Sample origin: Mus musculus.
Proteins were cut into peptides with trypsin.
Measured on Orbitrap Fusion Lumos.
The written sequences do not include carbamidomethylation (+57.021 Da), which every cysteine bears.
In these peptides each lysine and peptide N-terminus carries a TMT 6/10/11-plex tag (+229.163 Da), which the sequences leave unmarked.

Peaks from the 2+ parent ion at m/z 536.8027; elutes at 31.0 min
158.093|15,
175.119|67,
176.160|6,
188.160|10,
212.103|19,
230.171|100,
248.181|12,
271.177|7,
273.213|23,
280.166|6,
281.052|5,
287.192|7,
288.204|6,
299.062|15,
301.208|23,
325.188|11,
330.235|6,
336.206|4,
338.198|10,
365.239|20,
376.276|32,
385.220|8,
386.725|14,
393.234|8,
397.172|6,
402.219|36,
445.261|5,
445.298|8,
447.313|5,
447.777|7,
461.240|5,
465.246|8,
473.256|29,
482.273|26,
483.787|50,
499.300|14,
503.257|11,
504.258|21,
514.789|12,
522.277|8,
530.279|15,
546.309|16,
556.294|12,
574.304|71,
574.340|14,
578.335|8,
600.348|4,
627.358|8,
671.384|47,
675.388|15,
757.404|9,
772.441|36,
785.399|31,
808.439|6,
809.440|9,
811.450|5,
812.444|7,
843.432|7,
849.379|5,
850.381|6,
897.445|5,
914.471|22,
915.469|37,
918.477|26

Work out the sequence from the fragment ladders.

Since the precursor at m/z 536.8027 has charge 2+, its neutral mass is 1071.591 Da.

y ions read from the C-terminal end; the starting point is water plus a proton (19.018):
y1 175.119: +156.101 = R
y2 288.204: +113.085 = L/I
y4 499.300: +211.096 = a gap consistent with N + P
y5 600.348: +101.048 = T
y6 671.384: +71.036 = A
End of the y ladder to MH+: 401.21 = a gap consistent with D + G, after taking off the terminal +229.16

For the b series, read from the N-terminus and start from a proton (1.007):
b1 287.192: +286.185 = G with the terminal +229.16
b2 402.219: +115.027 = D
b3 473.256: +71.037 = A
b4 574.304: +101.048 = T
b6 785.399: +211.095 = a gap consistent with N + P
The last b ion falls 269.19 short of MH+ minus water, which corresponds to a gap consistent with L/I + R

So far the sequence reads GDAT(211.095 Da)LR, with masses in place of the unread parts. Mass does not tell L from I, so L stands for either.

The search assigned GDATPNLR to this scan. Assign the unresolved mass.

Gap 211.095 -> PN (211.096)
Peptide mass: 1071.588 Da (calculated).

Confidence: 99%
Identified fragments: 230.171 -> intact tag, 574.304 -> b4, 175.119 -> y1, 671.384 -> y6, 402.219 -> b2, 785.399 -> b6, 473.256 -> b3, 482.273 -> y4-NH3, 546.309 -> a4, 158.093 -> y1-NH3, 499.300 -> y4, 556.294 -> b4-H2O, 325.188 -> PNL internal, 757.404 -> a6, 385.220 -> y3-NH3, 271.177 -> y2-NH3, 287.192 -> b1, 288.204 -> y2, 445.261 -> a3, 600.348 -> y5